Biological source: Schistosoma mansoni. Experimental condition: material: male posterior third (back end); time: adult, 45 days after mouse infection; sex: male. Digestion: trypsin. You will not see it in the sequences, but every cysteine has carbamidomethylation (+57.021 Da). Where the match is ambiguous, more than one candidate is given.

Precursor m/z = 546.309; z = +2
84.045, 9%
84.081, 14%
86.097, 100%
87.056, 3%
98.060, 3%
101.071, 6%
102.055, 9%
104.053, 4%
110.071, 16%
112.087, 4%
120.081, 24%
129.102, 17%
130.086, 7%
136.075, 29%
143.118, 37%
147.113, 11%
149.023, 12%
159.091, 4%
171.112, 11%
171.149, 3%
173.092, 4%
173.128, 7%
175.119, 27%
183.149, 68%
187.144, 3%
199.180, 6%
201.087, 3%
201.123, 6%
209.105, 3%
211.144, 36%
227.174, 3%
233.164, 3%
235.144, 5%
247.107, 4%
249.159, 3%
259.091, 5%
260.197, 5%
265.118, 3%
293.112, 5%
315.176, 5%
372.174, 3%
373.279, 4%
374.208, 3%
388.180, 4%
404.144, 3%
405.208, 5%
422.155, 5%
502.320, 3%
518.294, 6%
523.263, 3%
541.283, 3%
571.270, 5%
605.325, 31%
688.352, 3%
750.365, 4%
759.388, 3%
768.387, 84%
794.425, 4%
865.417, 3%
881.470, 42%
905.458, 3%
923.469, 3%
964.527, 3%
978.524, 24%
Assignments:
m/z 175.12: y1 +R
m/z 405.21: y3 +TE
m/z 518.29: y4 +L
m/z 605.33: y5 +S
m/z 768.39: y6 +Y
m/z 881.47: y7 +L
m/z 978.52: y8 +P
m/z 211.14: b2 +IP
m/z 388.18: y3-NH3
m/z 183.15: a2
m/z 173.13: int. SL-CO
m/z 201.12: int. SL
m/z 374.21: int. PLY
m/z 84.05: immonium E-H2O
m/z 86.10: immonium L/I
m/z 102.06: immonium E
m/z 112.09: immonium R-NH3
m/z 136.08: immonium Y
Likeliest peptide: IPLYSLTER - 99%
Modifications: none
Calculated monoisotopic mass: 1090.6023 Da
Explained intensity: 64%
Bond coverage: 7 of 8
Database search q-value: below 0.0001
Protein's organism: Schistosoma mansoni
Measured neutral mass: 1090.603 Da